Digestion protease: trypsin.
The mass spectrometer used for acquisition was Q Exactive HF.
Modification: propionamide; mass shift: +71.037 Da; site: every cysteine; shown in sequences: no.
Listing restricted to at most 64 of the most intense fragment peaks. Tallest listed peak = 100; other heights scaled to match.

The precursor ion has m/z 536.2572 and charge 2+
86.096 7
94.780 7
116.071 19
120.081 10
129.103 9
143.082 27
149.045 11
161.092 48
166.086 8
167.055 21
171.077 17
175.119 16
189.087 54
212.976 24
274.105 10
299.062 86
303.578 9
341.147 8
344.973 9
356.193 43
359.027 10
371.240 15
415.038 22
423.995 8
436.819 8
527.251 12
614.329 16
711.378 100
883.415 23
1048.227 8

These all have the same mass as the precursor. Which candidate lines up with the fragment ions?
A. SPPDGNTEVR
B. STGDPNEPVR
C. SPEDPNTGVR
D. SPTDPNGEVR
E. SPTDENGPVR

The peptide is STGDPNEPVR (B). Matched b and y ion counts: 1 for A, 7 for B, 1 for C, 1 for D and 2 for E.

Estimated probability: 0.99
Assignments: 161.092 (a2); 171.077 (b2-H2O); 175.119 (y1); 189.087 (b2); 274.105 (TGD internal); 341.147 (PNE internal); 356.193 (y6^2); 371.240 (y3); 527.251 (p-H2O^2); 614.329 (y5); 711.378 (y6); 883.415 (y8)